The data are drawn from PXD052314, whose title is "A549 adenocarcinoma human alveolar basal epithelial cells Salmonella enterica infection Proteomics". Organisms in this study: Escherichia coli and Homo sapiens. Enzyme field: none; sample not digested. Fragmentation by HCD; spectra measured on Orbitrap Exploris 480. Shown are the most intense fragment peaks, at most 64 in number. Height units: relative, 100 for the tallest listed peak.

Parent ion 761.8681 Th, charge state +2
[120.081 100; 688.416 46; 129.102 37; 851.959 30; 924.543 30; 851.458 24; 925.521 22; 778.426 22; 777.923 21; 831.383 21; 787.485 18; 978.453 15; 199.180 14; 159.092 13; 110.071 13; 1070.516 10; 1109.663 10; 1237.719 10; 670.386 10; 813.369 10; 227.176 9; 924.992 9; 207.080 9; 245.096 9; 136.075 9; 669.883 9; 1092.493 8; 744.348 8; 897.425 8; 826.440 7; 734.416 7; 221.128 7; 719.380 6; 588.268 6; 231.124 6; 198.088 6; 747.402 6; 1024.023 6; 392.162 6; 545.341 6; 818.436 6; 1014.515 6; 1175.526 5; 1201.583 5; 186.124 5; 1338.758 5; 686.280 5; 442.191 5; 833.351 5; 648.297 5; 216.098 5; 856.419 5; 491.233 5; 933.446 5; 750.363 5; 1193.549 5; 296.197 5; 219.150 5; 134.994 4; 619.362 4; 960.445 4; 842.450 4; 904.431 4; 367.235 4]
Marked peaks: 207.08 -> y2 +MG, 227.18 -> b2 +II, 826.44 -> b9, 1070.52 -> b11 +PM(ox), 296.20 -> b3-H2O, 367.24 -> b4-H2O, 199.18 -> a2, 392.16 -> PM(ox)F internal, 442.19 -> PSADA internal, 491.23 -> PM(ox)FV internal, 120.08 -> Imm-F
Candidates, best first:
1. IISAPSADAPM(ox)FVMG [85%]
2. other [15%]
Modifications: oxidation on M11
Calculated mass: 1521.7207 Da
Mass error: +0.6 ppm
Bonds covered: 4 of 14
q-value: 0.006
From protein: Glyceraldehyde-3-phosphate dehydrogenase (GAPDH, P04406)
Protein positions: 120-134
Taxon: Homo sapiens
Measured neutral mass: 1521.722 Da
Stretches of unproven order: S3-A9, P10-M11, F12-V13, M14-G15